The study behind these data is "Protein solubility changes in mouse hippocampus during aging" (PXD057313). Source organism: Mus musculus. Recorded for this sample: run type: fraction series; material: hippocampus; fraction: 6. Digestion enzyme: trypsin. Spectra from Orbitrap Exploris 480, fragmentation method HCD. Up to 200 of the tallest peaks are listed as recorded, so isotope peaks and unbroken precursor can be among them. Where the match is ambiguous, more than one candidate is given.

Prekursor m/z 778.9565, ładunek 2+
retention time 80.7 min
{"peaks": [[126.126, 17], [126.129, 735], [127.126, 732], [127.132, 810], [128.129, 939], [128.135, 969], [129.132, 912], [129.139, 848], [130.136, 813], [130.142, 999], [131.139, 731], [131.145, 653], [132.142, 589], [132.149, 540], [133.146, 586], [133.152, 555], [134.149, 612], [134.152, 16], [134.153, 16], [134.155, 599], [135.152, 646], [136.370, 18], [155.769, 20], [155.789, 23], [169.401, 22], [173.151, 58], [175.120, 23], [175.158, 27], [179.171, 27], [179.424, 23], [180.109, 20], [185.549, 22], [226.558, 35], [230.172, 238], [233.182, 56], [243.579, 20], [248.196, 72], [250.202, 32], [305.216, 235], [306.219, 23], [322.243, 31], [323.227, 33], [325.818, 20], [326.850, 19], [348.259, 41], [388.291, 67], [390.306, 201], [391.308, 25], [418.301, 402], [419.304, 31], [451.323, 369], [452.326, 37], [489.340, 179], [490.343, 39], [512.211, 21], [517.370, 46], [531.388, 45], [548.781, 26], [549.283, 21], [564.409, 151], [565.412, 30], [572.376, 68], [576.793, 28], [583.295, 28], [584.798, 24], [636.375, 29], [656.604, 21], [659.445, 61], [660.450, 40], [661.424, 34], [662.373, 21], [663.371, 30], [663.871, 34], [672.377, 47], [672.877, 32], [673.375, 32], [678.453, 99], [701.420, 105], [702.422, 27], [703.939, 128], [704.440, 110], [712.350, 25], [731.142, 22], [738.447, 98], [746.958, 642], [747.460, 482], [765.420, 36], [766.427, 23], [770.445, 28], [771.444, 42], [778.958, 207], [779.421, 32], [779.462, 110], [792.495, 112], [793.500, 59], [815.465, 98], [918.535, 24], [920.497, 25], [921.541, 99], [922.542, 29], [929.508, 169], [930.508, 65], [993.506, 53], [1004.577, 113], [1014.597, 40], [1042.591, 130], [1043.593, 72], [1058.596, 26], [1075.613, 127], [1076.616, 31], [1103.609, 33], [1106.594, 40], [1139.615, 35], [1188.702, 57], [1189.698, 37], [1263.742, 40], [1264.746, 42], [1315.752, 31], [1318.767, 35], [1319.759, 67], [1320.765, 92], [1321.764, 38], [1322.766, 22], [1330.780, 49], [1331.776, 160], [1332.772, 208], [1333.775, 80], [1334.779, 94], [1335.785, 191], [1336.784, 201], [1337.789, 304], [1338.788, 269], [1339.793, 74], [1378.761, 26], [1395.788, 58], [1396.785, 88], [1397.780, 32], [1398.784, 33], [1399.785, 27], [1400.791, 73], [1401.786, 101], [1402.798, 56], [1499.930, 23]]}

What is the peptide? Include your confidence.
(tmtpro)-LAM(ox)ENNIK(tmtpro), 99%

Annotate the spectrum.
126.126	tag reporter
126.129	tag reporter
127.126	tag reporter
127.132	tag reporter
128.129	tag reporter
128.135	tag reporter
129.132	tag reporter
129.139	tag reporter
130.136	tag reporter
130.142	tag reporter
131.139	tag reporter
131.145	tag reporter
132.142	tag reporter
132.149	tag reporter
133.146	tag reporter
133.152	tag reporter
134.149	tag reporter
134.152	tag reporter
134.153	tag reporter
134.155	tag reporter
135.152	tag reporter
305.216	tag ion
306.219	tag ion isotope
390.306	a1
391.308	a1 isotope
418.301	b1
419.304	b1 isotope
451.323	y1
452.326	y1 isotope
489.340	b2
490.343	b2 isotope
564.409	y2
565.412	y2 isotope
572.376	b3-CH4SO
636.375	b3
661.424	y3-NH3
678.453	y3
701.420	b4-CH4SO
702.422	b4-CH4SO isotope
746.958	precursor-CH4SO 2+
747.460	precursor-CH4SO 2+ isotope
765.420	b4
766.427	b4 isotope
770.445	precursor-NH3 2+
778.958	precursor 2+
779.462	precursor 2+ isotope
792.495	y4
793.500	y4 isotope
815.465	b5-CH4SO
921.541	y5
922.542	y5 isotope
929.508	b6-CH4SO
930.508	b6-CH4SO isotope
993.506	b6
1004.577	y6-CH4SO
1042.591	b7-CH4SO
1043.593	b7-CH4SO isotope
1075.613	y7-CH4SO
1076.616	y7-CH4SO isotope
1106.594	b7
1139.615	y7

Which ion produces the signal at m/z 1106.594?
m/z: 1106.594 | Ion: b7 | Description: the first 7 residues (LAMENNI), charge 1+